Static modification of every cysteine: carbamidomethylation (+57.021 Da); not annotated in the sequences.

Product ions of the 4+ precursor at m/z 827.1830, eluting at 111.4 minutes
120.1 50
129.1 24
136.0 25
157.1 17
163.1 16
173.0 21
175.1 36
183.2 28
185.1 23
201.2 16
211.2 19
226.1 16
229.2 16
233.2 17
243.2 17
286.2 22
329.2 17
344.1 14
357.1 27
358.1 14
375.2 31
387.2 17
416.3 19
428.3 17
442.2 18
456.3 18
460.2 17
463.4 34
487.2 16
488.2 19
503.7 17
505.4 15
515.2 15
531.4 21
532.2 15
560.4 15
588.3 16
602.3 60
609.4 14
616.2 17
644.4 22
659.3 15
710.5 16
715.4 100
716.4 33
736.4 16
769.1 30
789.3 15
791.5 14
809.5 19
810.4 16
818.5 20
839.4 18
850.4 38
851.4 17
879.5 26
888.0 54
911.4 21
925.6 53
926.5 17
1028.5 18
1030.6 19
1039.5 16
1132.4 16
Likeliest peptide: N(deam)GSDLGVADVVFAGVEPPKLDANNPIIADLQR (confident, 98%)
Calculated mass: 3304.6939 Da; Error: +2.7 ppm; Explained intensity: 45%; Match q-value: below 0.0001; Protein match: Putative virion structural protein 1 (SPN3US_0045, G5DED8); Taxon: Salmonella phage; Measured neutral mass: 3304.703 Da; Order taken from the database: N1-G2, S3-D4, G6-V7, A8-V11, F12-A13, G14-E16, P17-N24, P25-I27, L30-Q31
Annotation: imm F = 120.1 | y1-H2O = 157.1 | b2 = 173.0 | y1 = 175.1 | y2-NH3 = 286.2 | b4 = 375.2 | y3 = 416.3 | a5 = 460.2 | y8++ = 463.4 | b5 = 488.2 | y4 = 531.4 | y5 = 602.3 | b7 = 644.4 | b8 or y6 = 715.4 | y16++ = 888.0 | b10-H2O = 911.4 | y8 = 925.6 | y8 M+1 = 926.5 | b11 = 1028.5 | y19++ = 1030.6 | y9 or y30-H2O+++ = 1039.5

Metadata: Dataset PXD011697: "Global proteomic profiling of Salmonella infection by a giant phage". The analysed material came from Salmonella phage SPN3US. Experimental condition: material: cells; medium: M9CA medium with glucose. Peptides were generated by digestion with trypsin. The instrument in this experiment was Orbitrap Fusion Lumos. Low-resolution MS/MS; allow 0.5 m/z on fragment masses.